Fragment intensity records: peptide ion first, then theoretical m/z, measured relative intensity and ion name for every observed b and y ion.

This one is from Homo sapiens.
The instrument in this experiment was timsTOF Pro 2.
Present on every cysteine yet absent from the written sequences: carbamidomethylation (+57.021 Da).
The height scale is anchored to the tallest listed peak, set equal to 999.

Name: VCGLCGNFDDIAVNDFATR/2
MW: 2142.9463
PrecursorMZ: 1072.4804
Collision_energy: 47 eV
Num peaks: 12
317.128 693 b3+
430.212 999 b4+
494.272 306 y4+
590.242 846 b5+
647.264 418 b6+
723.342 979 y6+
893.448 591 y8+
908.375 948 b8+
1236.585 601 y11+
1251.513 112 b11+
1322.550 805 b12+
1421.619 285 b13+

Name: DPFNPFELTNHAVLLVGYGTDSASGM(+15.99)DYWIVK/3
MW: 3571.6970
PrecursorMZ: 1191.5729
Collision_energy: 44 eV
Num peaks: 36
359.265 610 y3+
474.198 254 b4+
545.345 356 y4+
692.320 598 b12++
718.320 689 b6+
741.854 451 b13++
744.837 406 y13++
773.348 231 y14++
798.396 643 b14++
823.435 384 y6+
847.362 491 b7+
854.880 677 y15++
854.938 542 b15++
883.391 508 y16++
904.473 999 b16++
932.925 570 y17++
932.983 469 b17++
960.446 372 b8+
970.470 265 y7+
989.467 372 y18++
1014.515 446 b18++
1027.492 254 y8+
1043.026 638 b19++
1046.009 401 y19++
1093.549 344 b20++
1114.524 51 y9+
1151.063 181 b21++
1185.561 356 y10+
1194.579 519 b22++
1199.591 243 y22++
1272.593 265 y11+
1273.614 141 b24++
1375.642 293 b26++
1482.701 107 b13+
1488.667 395 y13+
1545.689 401 y14+

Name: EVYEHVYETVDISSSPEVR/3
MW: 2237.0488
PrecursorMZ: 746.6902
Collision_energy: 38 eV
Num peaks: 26
403.230 309 y3+
500.283 587 y4+
521.224 236 b4+
575.756 423 b9++
587.315 770 y5+
595.307 439 y11++
625.290 233 b10++
658.283 290 b5+
674.347 439 y6+
682.804 374 b11++
739.346 355 b12++
741.360 328 y13++
757.352 587 b6+
761.379 999 y7+
782.862 492 b13++
859.423 179 y15++
874.463 259 y8+
920.415 553 b7+
923.945 156 y16++
989.490 595 y9+
1005.476 339 y17++
1049.457 519 b8+
1088.558 111 y10+
1150.505 187 b9+
1249.573 156 b10+
1364.600 244 b11+

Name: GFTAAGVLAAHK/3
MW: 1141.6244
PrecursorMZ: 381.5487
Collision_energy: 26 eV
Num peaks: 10
284.172 917 y2+
348.214 383 y7++
355.209 541 y3+
426.246 781 y4+
469.775 999 y10++
539.330 518 y5+
604.309 691 b7+
695.420 398 y7+
766.457 360 y8+
837.494 503 y9+

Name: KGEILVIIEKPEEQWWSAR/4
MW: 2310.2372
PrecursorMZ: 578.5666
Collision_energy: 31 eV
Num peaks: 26
246.156 168 y2+
315.166 726 b3+
333.188 268 y3+
417.206 295 y6++
428.250 281 b4+
519.267 867 y4+
541.334 200 b5+
594.775 472 y9++
610.884 459 b11++
640.403 999 b6+
658.823 636 y10++
705.347 672 y5+
723.344 400 y11++
739.927 263 b13++
753.487 849 b7+
779.886 295 y12++
803.956 359 b14++
833.405 195 y6+
836.428 477 y13++
866.571 245 b8+
896.996 345 b15++
962.448 345 y7+
995.614 422 b9+
1091.490 340 y8+
1188.543 100 y9+
1316.638 291 y10+

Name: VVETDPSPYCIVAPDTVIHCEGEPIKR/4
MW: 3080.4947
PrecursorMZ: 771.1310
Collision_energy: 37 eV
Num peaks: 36
303.214 127 y2+
328.187 121 b3+
429.234 186 b4+
494.748 234 y8++
513.351 84 y4+
544.261 151 b5+
563.277 183 y9++
619.819 100 y10++
641.314 114 b6+
642.393 127 y5+
669.353 157 y11++
699.415 104 y6+
719.877 216 y12++
728.346 360 b7+
777.391 120 y13++
825.399 204 b8+
825.917 819 y14++
828.457 16 y7+
861.436 501 y15++
910.970 999 y16++
967.512 403 y17++
988.462 202 b9+
988.488 100 y8+
1047.514 109 b19++
1047.527 107 y18++
1125.547 146 y9+
1127.530 172 b20++
1129.059 246 y19++
1148.493 83 b10+
1177.585 186 y20++
1238.631 123 y10+
1261.577 213 b11+
1269.628 116 y22++
1333.609 111 b24++
1337.699 67 y11+
1360.645 76 b12+

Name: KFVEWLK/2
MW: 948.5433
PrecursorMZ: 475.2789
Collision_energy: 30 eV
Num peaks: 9
260.197 804 y2+
276.171 329 b2+
446.276 644 y3+
504.282 784 b4+
575.319 986 y4+
674.387 490 y5+
690.361 952 b5+
803.445 248 b6+
821.456 999 y6+

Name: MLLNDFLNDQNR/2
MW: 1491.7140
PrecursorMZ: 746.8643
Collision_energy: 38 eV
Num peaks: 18
245.132 275 b2+
289.162 142 y2+
358.216 225 b3+
417.220 131 y3+
472.259 156 b4+
532.247 234 y4+
587.286 202 b5+
646.290 895 y5+
734.354 111 b6+
759.374 632 y6+
847.438 67 b7+
906.443 999 y7+
961.481 86 b8+
1021.470 317 y8+
1076.508 23 b9+
1135.513 386 y9+
1248.597 327 y10+
1361.681 23 y11+

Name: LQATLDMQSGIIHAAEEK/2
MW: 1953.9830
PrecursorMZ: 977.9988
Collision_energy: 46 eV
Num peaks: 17
313.187 430 b3+
414.235 843 b4+
476.235 435 y4+
527.319 387 b5+
547.272 424 y5+
642.346 446 b6+
684.331 424 y6+
797.415 999 y7+
901.445 349 b8+
910.499 424 y8+
967.521 360 y9+
1054.553 596 y10+
1158.582 48 b11+
1182.611 440 y11+
1271.666 333 b12+
1313.652 301 y12+
1428.679 150 y13+

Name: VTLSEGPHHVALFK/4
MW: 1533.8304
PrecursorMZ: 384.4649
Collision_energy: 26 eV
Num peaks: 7
407.265 577 y3+
503.285 720 y9++
577.371 538 y5+
611.322 999 y11++
667.864 836 y12++
714.430 730 y6+
948.541 86 y8+

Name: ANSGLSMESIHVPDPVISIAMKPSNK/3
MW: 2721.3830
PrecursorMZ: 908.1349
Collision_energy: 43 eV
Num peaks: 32
273.119 350 b3+
330.141 375 b4+
443.225 235 b5+
445.241 999 y4+
530.257 573 b6+
544.810 465 y10++
573.336 242 y5+
642.871 617 y12++
661.297 382 b7+
700.384 375 y13++
704.376 853 y6+
719.835 331 b14++
748.911 509 y14++
775.413 242 y7+
790.340 344 b8+
798.445 535 y15++
817.896 732 b16++
866.974 636 y16++
888.497 312 y8+
974.496 64 b19++
975.529 178 y9+
1010.014 573 b20++
1031.554 445 y19++
1088.613 70 y10+
1097.074 541 y20++
1127.515 566 b11+
1140.590 535 y21++
1197.132 312 y22++
1225.643 630 y23++
1226.583 185 b12+
1269.159 541 y24++
1438.663 312 b14+

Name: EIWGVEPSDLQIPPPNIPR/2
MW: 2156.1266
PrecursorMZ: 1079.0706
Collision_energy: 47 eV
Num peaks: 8
486.235 811 b4+
585.303 492 b5+
596.352 912 y5+
693.404 927 y6+
790.457 999 y7+
1031.600 594 y9+
1126.542 130 b10+
1367.684 724 b12+

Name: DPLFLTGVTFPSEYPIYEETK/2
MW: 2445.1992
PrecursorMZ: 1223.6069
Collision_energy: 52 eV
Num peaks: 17
326.171 684 b3+
473.239 671 b4+
506.246 637 y4+
586.324 410 b5+
669.309 335 y5+
687.371 719 b6+
744.393 821 b7+
782.393 294 y6+
843.461 972 b8+
879.446 678 y7+
944.509 452 b9+
1042.509 363 y8+
1091.577 999 b10+
1258.584 185 y10+
1355.637 841 y11+
1502.705 178 y12+
1603.753 410 y13+

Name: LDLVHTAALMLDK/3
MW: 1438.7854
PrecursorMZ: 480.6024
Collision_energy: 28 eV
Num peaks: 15
262.140 502 y2+
375.224 327 y3+
500.268 599 y9++
506.264 654 y4+
549.802 684 y10++
606.344 696 y11++
619.348 605 y5+
663.858 999 y12++
690.385 375 y6+
750.414 242 b7+
761.423 279 y7+
821.452 684 b8+
862.470 363 y8+
999.529 176 y9+
1098.598 54 y10+